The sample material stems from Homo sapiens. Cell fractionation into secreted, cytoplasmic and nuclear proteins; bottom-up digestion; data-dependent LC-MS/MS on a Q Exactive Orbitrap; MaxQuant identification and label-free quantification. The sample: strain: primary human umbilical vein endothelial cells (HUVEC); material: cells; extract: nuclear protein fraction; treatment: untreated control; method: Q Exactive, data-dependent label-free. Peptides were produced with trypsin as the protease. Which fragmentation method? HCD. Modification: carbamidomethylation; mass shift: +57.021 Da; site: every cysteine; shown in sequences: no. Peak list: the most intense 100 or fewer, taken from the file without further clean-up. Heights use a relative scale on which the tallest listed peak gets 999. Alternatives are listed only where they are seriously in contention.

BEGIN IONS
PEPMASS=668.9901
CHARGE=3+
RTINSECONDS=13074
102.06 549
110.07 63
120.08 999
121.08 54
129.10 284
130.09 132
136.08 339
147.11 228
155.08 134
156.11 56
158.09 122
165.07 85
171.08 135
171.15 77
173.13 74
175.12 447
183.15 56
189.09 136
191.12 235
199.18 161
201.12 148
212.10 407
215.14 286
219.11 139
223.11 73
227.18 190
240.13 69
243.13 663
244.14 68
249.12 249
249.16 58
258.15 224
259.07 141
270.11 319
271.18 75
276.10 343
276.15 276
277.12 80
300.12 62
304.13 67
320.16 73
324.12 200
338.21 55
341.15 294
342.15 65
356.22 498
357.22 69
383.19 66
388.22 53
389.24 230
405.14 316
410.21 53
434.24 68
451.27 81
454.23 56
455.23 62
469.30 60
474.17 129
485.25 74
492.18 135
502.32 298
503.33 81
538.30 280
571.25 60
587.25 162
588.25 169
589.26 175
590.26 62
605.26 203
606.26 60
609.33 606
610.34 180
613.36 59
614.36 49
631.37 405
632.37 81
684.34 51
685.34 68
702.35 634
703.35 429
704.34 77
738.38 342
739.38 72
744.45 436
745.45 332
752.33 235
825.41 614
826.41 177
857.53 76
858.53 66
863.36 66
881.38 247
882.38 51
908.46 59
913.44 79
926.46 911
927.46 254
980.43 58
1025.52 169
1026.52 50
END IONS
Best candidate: M[+15.9949]QESLFEVVTSEASYLR
Confidence: 99%
Chemical formula: C87H137N21O31S
Calculated monoisotopic mass: 2003.9510 Da
Precursor error: -1.3 ppm
Bond coverage: 14 of 16
Species: Homo sapiens
Order taken from the database: M1-Q2, Y15-L16
Fragment assignments: 175.12 [y1]; 451.27 [y3]; 538.30 [y4]; 609.33 [y5]; 738.38 [y6]; 825.41 [y7]; 926.46 [y8]; 1025.52 [y9]; 276.10 [b2]; 405.14 [b3]; 492.18 [b4]; 605.26 [b5]; 752.33 [b6]; 881.38 [b7]; 980.43 [b8]; 158.09 [y1-NH3]; 271.18 [y2-NH3]; 434.24 [y3-NH3]; 212.10 [b2-CH4SO]; 259.07 [b2-NH3]; 341.15 [b3-CH4SO]; 474.17 [b4-H2O]; 587.25 [b5-H2O]; 863.36 [b7-H2O]; 102.06 [E immonium]; 120.08 [F immonium]; 136.08 [Y immonium]; 121.08 [F immonium 13C]; 342.15 [b3-CH4SO 13C]; 606.26 [b5 13C]; 610.34 [y5 13C]; 739.38 [y6 13C]; 826.41 [y7 13C]; 882.38 [b7 13C]; 927.46 [y8 13C]; 1026.52 [y9 13C]